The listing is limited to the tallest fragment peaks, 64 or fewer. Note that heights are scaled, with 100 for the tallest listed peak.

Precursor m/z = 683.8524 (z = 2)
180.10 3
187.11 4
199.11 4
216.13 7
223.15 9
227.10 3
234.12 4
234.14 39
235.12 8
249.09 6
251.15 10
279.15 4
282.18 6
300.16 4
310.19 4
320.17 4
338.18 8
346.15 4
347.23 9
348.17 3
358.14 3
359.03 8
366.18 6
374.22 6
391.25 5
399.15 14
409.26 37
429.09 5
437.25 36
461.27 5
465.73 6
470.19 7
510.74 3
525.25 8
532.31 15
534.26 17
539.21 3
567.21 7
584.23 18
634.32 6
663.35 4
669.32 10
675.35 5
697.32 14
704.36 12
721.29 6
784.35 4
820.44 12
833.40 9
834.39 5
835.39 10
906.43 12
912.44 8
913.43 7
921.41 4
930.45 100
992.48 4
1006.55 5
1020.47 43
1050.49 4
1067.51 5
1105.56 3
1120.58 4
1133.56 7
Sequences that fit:
  VSIHPEGDANISK (confidence 99%)
Molecular formula: C58H95N17O21 | Mass error: +1.0 ppm | Explained intensity: 79% | Bond coverage: 10 of 12 | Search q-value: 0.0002 | Protein match: Sulfide-quinone reductase, putative (CT0117, Q8KG51) | Organism: Chlorobaculum tepidum | Termini: one end was not made by the enzyme | Stretches of unproven order: G7-D8, S12-K13
Labelled peaks:
ion	m/z
y9	930.45
b10	1020.47
y2	234.14
a4	409.26
b4	437.25
internal PEGDAN	584.23
y10^2	534.26
y5	532.31
internal PEGD	399.15
b9	906.43
y7	704.36
internal IH	251.15
b8	835.39
internal IH-CO	223.15
y3	347.23
y8	833.40
y9-H2O	912.44
internal HP	235.12
internal SIH	338.18
y10-H2O^2	525.25
y2-H2O	216.13
b11	1133.56
internal PEGDA	470.19
y9-NH3	913.43
y9^2	465.73
b3-H2O	282.18
y12^2	634.32
y4	461.27
y10	1067.51
a10	992.48
internal SIH-H2O	320.17
y10-NH3	1050.49
internal PE-CO	199.11
b6	663.35
b2	187.11
internal GDAN	358.14
b10^2	510.74
internal PE	227.10
a11	1105.56

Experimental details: Sample source (organism): Chlorobaculum tepidum TLS. Experimental condition: material: whole cell lysate; time: 40 hours post incubation. The peptides come from proteins digested with trypsin. Ions fragmented via HCD.